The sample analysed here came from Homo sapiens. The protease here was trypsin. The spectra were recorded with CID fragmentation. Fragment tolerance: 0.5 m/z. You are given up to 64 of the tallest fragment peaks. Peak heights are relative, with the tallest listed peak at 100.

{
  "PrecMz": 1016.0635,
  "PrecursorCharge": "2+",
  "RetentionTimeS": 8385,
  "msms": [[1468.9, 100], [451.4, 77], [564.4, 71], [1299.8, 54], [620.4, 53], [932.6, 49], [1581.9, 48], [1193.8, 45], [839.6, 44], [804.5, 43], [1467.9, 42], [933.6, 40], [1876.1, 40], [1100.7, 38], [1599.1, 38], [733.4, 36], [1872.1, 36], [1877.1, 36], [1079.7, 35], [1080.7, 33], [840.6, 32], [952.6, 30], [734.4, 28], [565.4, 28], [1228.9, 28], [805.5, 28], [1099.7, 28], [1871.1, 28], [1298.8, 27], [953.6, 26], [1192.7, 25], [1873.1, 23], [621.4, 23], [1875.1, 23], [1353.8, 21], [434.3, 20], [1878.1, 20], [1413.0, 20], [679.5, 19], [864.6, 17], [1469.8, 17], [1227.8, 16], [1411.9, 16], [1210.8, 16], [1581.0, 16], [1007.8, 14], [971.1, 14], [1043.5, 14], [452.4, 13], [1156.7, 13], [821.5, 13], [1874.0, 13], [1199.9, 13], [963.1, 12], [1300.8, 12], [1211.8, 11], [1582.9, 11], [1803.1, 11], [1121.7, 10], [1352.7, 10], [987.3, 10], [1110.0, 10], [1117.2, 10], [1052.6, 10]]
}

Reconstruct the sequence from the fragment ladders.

The precursor is at m/z 1016.0635, its charge is 2+, and its neutral mass is 2030.112 Da.

Reading the y ions from the C-terminus, with water plus a proton (19.018) as the start:
y1 451.4: +432.4 = K(+304.21)
y2 564.4: +113.0 = L/I
y3 679.5: +115.1 = D
y4 839.6: +160.1 = C(+57.02)
y5 952.6: +113.0 = L/I
y6 1099.7: +147.1 = F
y7 1227.8: +128.1 = Q
y8 1298.8: +71.0 = A
y9 1411.9: +113.1 = L/I
Gap from the last y ion to MH+: 619.2 = a mass that would fit E + W, after taking off the terminal +304.21

b ladder (N-terminus first), start = proton (1.007):
b1 434.3: +433.3 = E with the terminal +304.21
b ion 620.4: +186.1 = a mass that would fit W, or A + D, or E + G, or S + V
b ion 733.4: +113.0 = L/I
b ion 804.5: +71.1 = A
b ion 932.6: +128.1 = Q
b ion 1079.7: +147.1 = F
b ion 1192.7: +113.0 = L/I
b ion 1352.7: +160.0 = C(+57.02)
b ion 1467.9: +115.2 = D
b ion 1581.0: +113.1 = L/I
MH+ minus water minus the last b ion: 432.1 = K(+304.21)

These singly charged ions give only part of the sequence: [TMTpro]-E[186.1 Da]LAQFLC[Carbamidomethyl]DLK[TMTpro]. L stands for leucine or isoleucine, which have the same mass.

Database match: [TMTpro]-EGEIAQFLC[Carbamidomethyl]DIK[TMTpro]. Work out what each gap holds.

186.1 Da is GE, whose residues add up to 186.064.
Total: 2030.100 Da calculated, 2030.112 Da from the precursor.

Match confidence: 99%
Fragment annotation:
b1+	434.3
y1+	451.4
y1+ 13C	452.4
y2+	564.4
y2+ 13C	565.4
b3+	620.4
b3+ 13C	621.4
y3+	679.5
b4+	733.4
b5+	804.5
b5+ 13C	805.5
y4-H2O+	821.5
y4+	839.6
b6+	932.6
y5+	952.6
b7+	1079.7
y6+	1099.7
b8+	1192.7
y7-NH3+	1210.8
y7-NH3+ 13C	1211.8
y7+	1227.8
y8+	1298.8
b9+	1352.7
y9+	1411.9
b10+	1467.9
b11+	1581.0